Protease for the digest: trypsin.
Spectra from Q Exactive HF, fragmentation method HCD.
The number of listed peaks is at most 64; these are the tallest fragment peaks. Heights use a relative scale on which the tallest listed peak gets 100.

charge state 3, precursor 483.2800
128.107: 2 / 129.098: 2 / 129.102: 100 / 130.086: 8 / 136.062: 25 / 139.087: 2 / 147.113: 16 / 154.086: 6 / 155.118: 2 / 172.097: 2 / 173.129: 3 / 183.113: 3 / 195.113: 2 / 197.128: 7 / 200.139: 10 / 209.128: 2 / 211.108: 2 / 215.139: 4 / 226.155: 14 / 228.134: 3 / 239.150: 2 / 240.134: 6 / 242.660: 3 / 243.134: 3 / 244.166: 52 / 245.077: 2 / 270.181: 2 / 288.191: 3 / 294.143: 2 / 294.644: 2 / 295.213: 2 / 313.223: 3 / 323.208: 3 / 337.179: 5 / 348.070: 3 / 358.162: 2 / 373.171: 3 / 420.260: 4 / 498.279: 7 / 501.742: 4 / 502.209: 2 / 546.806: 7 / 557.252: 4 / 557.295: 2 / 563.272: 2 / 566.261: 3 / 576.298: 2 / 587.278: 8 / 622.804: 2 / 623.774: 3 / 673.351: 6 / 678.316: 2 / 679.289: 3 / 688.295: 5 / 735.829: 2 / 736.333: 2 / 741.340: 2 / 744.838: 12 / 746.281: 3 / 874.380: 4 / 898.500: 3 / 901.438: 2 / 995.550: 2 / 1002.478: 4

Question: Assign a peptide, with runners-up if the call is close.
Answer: VQKPPPKPGAATEK
Estimated probability: 99%

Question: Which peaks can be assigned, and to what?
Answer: y1 at 147.11, y6 at 576.30, y7 at 673.35, y7++ at 337.18, y9 at 898.50, y10 at 995.55, y10++ at 498.28, y11++ at 546.81, b2 at 228.13, y1-H2O at 129.10, y1-NH3 at 130.09, b2-NH3 at 211.11, a2 at 200.14

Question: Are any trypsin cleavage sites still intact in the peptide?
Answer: None were missed.

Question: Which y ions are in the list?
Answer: y1, y6, y7, y9, y10 and y11.

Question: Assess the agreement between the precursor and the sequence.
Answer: Calculated m/z 483.2804 implies an error of -0.9 ppm.